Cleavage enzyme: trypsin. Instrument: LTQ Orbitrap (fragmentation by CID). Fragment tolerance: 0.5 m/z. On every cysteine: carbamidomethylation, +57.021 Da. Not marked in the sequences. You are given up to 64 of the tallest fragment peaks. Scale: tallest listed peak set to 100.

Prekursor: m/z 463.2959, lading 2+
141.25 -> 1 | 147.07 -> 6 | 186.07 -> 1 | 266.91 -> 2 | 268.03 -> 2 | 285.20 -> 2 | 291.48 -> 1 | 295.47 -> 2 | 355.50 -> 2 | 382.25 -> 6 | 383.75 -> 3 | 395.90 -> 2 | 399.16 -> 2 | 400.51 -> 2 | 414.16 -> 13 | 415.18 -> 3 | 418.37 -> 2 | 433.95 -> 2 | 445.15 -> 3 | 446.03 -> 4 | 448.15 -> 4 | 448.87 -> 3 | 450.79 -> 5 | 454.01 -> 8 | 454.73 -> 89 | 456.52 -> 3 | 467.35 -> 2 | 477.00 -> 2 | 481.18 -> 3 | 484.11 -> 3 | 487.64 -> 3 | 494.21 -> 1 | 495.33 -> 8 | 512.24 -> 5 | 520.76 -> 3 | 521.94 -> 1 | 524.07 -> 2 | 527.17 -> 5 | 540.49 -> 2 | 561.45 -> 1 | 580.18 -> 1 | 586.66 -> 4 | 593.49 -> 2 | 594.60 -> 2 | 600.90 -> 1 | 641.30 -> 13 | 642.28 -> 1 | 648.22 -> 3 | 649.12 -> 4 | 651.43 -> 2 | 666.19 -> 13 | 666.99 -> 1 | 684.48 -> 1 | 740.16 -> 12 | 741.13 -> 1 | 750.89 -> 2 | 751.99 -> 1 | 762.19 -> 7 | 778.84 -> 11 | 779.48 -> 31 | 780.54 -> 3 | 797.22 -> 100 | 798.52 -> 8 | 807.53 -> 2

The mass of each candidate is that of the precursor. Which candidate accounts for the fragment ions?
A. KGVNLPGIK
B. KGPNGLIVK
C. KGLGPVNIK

A

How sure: high, 99%
Peak assignments:
  147.07 y1+
  268.03 b3-NH3+
  382.25 b4-NH3+
  399.16 b4+
  414.16 y4+
  415.18 y4+ iso1
  495.33 b5-NH3+
  512.24 b5+
  527.17 y5+
  641.30 y6+
  642.28 y6+ iso1
  648.22 b7-H2O+
  649.12 b7-NH3+
  666.19 b7+
  666.99 b7+ iso1
  740.16 y7+
  741.13 y7+ iso1
  779.48 b8+
  780.54 b8+ iso1
  797.22 y8+